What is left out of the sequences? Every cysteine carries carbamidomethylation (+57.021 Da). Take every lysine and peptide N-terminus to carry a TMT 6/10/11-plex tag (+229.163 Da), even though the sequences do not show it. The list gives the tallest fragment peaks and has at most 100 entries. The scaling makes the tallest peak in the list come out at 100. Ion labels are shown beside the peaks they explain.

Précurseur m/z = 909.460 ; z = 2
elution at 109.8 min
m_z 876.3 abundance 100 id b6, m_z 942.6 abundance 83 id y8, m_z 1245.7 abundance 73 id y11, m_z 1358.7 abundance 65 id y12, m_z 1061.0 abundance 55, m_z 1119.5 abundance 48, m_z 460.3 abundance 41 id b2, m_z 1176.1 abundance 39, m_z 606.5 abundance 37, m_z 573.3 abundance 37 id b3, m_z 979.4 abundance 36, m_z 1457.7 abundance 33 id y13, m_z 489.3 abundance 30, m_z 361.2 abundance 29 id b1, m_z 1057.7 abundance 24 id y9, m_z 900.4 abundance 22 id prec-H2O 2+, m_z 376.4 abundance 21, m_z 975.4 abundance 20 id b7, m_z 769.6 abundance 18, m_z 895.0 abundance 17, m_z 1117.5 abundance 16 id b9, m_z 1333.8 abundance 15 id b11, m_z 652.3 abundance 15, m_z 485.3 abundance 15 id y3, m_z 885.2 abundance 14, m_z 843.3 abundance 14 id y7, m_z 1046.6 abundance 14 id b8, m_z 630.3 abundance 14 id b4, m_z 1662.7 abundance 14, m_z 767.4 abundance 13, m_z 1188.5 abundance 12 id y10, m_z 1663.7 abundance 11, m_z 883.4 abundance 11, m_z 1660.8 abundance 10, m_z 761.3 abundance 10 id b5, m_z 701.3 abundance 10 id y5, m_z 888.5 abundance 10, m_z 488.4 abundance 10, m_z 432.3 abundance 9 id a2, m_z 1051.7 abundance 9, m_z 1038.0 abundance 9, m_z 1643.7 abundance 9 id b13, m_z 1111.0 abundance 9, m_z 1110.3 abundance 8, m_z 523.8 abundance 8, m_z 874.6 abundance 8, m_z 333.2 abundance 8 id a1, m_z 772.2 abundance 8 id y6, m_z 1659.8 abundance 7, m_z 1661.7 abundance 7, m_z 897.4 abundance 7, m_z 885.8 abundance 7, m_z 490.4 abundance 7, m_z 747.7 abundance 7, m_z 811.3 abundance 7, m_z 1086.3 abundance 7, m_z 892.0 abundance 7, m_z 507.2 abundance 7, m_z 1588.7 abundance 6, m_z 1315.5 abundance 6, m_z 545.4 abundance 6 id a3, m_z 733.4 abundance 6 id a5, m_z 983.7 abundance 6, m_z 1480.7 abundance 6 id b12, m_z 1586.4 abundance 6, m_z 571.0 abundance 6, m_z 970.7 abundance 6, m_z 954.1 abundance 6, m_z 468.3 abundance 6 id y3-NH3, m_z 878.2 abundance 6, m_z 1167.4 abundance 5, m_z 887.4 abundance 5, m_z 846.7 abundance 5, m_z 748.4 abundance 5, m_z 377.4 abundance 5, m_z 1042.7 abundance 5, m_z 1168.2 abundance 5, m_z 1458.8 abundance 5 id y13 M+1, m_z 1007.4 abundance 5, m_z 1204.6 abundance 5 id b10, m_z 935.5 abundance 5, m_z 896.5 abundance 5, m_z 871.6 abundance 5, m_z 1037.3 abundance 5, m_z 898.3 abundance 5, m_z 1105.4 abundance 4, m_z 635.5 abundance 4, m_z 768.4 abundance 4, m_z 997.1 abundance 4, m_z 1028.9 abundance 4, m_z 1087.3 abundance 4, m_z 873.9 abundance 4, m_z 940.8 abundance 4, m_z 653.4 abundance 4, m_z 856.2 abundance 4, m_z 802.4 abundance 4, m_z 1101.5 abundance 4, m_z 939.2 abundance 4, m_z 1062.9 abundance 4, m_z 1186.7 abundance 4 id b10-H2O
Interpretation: MVIGMDVAASEFYR - 99%
Molecular formula: C78[13C]4H129N18[15N]O23S2; Theoretical neutral mass: 1816.9055 Da; Share of listed intensity explained: 51%; Bond coverage: 13 of 13; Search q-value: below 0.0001; Organism: Mus musculus; Measured neutral mass: 1816.905 Da; Stretches of unproven order: none

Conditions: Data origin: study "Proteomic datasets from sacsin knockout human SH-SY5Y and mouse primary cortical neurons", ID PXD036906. The analysed material came from Mus musculus. Peptides were produced with trypsin as the protease. MS/MS fragmentation: CID. Fragment m/z values are accurate only to about 0.5.